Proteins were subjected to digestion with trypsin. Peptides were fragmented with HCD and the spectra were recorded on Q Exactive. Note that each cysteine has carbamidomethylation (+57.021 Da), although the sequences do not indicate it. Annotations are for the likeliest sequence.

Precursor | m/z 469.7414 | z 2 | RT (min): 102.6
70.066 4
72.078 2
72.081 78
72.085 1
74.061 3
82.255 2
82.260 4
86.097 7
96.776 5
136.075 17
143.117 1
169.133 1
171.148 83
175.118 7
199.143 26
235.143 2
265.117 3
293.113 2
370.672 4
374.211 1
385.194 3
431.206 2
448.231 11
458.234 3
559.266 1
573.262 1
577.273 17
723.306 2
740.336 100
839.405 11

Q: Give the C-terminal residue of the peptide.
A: Arginine, i.e. R.

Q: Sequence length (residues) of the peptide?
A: The peptide has 7 residues.

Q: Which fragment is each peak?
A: 175.118 is y1 | 448.231 is y3 | 577.273 is y4 | 740.336 is y5 | 370.672 is y5(2+) | 839.405 is y6 | 199.143 is b2 | 431.206 is y3-17 | 559.266 is y4-18 | 723.306 is y5-17 | 171.148 is a2 | 265.117 is internal YE-28 | 293.113 is internal YE | 72.081 is imm. V | 86.097 is imm. L/I | 136.075 is imm. Y

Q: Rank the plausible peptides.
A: VVYECLR
How sure: 99%
Alternative assignments: n/a

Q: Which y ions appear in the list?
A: y1, y3, y4, y5 and y6.

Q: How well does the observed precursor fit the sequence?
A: Theoretical m/z 469.7418; mass error -0.9 ppm.

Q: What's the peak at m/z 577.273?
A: Peak at m/z 577.273, assigned y4: the last 4 residues (ECLR), charge 1+.